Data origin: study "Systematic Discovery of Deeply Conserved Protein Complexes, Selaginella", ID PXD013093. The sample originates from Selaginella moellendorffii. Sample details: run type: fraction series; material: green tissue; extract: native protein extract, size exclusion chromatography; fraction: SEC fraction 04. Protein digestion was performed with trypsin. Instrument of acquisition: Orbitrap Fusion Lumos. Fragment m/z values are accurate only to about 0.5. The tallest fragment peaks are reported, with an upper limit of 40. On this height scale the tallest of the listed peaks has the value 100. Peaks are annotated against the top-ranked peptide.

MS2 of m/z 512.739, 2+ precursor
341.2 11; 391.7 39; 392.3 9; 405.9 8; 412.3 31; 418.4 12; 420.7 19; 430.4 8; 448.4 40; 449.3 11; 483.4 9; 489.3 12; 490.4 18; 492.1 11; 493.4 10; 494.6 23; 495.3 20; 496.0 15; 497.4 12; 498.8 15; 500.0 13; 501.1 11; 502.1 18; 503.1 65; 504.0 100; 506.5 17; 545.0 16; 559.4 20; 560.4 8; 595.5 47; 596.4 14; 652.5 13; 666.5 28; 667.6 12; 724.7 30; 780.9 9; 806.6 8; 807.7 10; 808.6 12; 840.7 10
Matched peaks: {"448.4": "y4+", "595.5": "y5+ +F", "666.5": "y6+ +A", "808.6": "y8+ +AA", "430.4": "b5+", "341.2": "b4-H2O+", "412.3": "b5-H2O+", "559.4": "b6-H2O+", "504.0": "prec-H2O++", "449.3": "y4+ 13C", "560.4": "b6-H2O+ 13C", "596.4": "y5+ 13C", "667.6": "y6+ 13C"}
First choice: ESAAAFGDTR (high)
PTMs: none
Formula: C42H65N13O17
Theoretical neutral mass: 1023.4621 Da
Matched intensity: 43%
Backbone bonds with an ion: 4 of 9
Residues the ladder does not order: E1-S2, G7-R10